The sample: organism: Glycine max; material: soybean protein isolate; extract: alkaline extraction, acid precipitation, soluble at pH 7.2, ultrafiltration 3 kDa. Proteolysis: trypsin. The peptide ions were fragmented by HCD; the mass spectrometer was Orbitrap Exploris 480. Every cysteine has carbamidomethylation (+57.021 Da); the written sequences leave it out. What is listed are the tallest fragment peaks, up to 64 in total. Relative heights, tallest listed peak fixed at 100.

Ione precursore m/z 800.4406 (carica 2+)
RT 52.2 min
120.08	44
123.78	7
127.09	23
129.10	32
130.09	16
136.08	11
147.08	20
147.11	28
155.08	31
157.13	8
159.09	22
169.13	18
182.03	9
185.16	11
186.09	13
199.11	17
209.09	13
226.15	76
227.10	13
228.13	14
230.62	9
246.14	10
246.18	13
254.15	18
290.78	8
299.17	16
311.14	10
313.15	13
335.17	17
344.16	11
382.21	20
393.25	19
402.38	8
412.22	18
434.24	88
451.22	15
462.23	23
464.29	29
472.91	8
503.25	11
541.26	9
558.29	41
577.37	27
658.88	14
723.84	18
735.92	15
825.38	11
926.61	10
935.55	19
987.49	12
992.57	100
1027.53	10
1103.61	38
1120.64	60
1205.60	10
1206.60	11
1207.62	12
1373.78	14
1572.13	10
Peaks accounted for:
| m/z | ion |
|---|---|
| 147.11 | y1 |
| 246.18 | y2 |
| 393.25 | y3 |
| 464.29 | y4 |
| 577.37 | y5 |
| 935.55 | y9 |
| 992.57 | y10 |
| 1120.64 | y11 |
| 658.88 | y13(2+) |
| 1373.78 | y14 |
| 735.92 | y15(2+) |
| 227.10 | b2 |
| 129.10 | y1-18 |
| 130.09 | y1-17 |
| 1103.61 | y11-17 |
| 209.09 | b2-18 |
| 462.23 | b5-18 |
| 199.11 | a2 |
| 127.09 | int PG-28 |
| 155.08 | int PG |
| 186.09 | int QG |
| 228.13 | int VQ |
| 254.15 | int GPV |
| 344.16 | int QGGT |
| 382.21 | int GPVQ |
| 120.08 | immonium F |
Putative peptide: EPGPVQGGTTVIAFVK, very strong
Theoretical neutral mass: 1598.8668 Da
Bond coverage: 11 of 15
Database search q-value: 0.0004
Residues the ladder does not order: P4-V5, G8-V11